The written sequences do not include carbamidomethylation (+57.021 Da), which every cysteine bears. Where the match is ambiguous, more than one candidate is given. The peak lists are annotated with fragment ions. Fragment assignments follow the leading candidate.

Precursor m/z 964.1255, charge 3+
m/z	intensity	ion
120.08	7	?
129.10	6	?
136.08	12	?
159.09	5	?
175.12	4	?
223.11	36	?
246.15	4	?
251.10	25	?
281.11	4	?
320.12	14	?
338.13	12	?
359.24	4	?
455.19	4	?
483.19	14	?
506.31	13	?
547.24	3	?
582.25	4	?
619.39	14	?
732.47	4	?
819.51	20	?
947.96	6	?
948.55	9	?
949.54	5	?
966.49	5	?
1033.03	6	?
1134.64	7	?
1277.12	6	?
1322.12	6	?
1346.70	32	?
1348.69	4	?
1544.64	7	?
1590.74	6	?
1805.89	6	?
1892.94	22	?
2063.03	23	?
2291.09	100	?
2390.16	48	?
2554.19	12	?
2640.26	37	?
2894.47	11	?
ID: unidentified
Precursor neutral mass: 2889.355 Da

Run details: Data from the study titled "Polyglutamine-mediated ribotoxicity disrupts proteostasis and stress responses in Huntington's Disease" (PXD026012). The study covers Homo sapiens and Mus musculus. Conditions of this sample: method: HCD, Orbitrap MS/MS peak list (MaxQuant). Protease for the digest: trypsin. These are deconvoluted peaks, so an ion of higher charge, the precursor included, can appear at its 1+ m/z.